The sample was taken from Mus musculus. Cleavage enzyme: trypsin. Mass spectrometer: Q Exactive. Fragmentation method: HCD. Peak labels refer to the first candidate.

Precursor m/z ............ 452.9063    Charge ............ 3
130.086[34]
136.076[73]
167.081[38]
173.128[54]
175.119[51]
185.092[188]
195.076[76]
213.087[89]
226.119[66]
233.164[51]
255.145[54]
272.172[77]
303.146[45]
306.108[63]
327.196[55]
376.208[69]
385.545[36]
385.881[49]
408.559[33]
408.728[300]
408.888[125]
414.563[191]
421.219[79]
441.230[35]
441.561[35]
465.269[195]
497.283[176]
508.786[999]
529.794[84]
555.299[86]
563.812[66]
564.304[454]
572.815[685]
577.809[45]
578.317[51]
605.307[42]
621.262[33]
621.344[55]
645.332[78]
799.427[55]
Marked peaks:
y1 +R: 175.119
y2 +P: 272.172
y4 +PQ: 497.283
y5(2+) +R: 327.196
y6(2+) +Y: 408.728
y7(2+) +L: 465.269
y8(2+) +S: 508.786
y9(2+) +Q: 572.815
y10(2+) +P: 621.344
y10(3+): 414.563
b2 +DP: 213.087
y2-NH3: 255.145
y6-NH3: 799.427
y9-H2O(2+): 563.812
y9-NH3(2+): 564.304
b2-H2O: 195.076
a2: 185.092
internal-PQ: 226.119
imm(Y): 136.076
Candidates: {"DPQSLYRPQPR": 0.99}
Chemical formula: C59H93N19O18; Calculated mass: 1355.6946 Da; Precursor error: +1.8 ppm; Intensity explained: 77%; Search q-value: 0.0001